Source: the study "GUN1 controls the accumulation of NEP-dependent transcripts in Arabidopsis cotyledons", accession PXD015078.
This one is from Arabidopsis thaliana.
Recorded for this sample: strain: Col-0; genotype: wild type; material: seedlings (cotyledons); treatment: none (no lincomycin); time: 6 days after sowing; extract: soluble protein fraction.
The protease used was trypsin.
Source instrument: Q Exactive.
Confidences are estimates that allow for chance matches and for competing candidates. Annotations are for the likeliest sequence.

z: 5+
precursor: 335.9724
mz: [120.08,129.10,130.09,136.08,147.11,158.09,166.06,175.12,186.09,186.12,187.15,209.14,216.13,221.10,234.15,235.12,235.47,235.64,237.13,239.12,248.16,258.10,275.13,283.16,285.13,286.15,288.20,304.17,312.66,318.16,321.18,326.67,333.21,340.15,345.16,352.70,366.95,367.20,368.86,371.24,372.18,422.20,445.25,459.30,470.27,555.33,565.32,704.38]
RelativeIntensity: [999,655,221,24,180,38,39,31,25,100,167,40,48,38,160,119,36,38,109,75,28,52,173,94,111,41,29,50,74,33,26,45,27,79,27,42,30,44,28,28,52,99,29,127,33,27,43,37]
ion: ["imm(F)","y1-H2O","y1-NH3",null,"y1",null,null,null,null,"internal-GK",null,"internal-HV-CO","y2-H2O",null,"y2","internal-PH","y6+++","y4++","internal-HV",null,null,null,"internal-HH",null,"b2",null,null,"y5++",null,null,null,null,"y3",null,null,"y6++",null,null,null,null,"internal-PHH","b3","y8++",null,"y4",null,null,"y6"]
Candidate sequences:
  FHHM(+15.99)FAGKPHHVSK (confidence 99%)
Bonds covered: 9 of 13
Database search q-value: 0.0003
Precursor neutral mass: 1674.826 Da